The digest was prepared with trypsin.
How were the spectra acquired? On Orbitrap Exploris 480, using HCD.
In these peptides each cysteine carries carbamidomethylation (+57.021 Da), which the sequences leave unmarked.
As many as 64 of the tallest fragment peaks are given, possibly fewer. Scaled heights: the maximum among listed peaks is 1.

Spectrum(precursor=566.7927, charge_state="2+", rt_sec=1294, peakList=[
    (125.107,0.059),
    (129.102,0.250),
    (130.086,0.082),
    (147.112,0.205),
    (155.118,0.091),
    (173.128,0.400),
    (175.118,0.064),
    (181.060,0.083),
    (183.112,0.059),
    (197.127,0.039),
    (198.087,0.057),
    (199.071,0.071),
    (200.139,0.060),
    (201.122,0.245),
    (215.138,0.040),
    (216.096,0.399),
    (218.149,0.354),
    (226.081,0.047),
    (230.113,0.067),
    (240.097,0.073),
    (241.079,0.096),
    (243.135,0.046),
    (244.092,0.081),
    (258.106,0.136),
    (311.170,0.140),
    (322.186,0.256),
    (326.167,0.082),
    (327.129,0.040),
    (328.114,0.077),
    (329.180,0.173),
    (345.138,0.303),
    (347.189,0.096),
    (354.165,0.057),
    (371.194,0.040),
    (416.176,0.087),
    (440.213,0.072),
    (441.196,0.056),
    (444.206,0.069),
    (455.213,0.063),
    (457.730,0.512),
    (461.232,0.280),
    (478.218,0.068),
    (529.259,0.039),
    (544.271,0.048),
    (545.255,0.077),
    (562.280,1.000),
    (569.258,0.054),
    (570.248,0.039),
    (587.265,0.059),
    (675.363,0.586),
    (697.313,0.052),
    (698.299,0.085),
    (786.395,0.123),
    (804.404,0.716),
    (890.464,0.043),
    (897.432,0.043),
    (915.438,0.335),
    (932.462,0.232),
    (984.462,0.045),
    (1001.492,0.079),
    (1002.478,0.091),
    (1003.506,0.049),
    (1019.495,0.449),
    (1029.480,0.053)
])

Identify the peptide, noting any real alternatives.
LSQEITNEAK - near certain, 99%

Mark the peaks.
129.10 is y1-H2O, 130.09 is y1-NH3, 147.11 is y1, 173.13 is a2, 183.11 is b2-H2O, 197.13 is int. IT-H2O, 198.09 is int. SQ-H2O, 200.14 is y2-H2O, 201.12 is b2, 215.14 is int. IT, 216.10 is int. SQ, 218.15 is y2, 226.08 is int. NE-H2O, 230.11 is int. QE-CO, 240.10 is int. QE-H2O, 243.14 is int. EI, 244.09 is int. NE, 258.11 is int. QE, 311.17 is b3-H2O, 327.13 is int. SQE-H2O, 329.18 is b3, 345.14 is int. SQE, 347.19 is y3, 416.18 is int. TNEA, 440.21 is b4-H2O, 441.20 is b4-NH3, 444.21 is y4-NH3, 457.73 is y8-H2O²⁺, 461.23 is y4, 544.27 is y5-H2O, 545.26 is y5-NH3, 562.28 is y5, 675.36 is y6, 786.40 is b7, 804.40 is y7, 897.43 is b8-H2O, 915.44 is b8, 932.46 is y8, 1001.49 is y9-H2O, 1019.50 is y9

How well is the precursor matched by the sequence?
A theoretical m/z of 566.7959 puts the error at -5.6 ppm.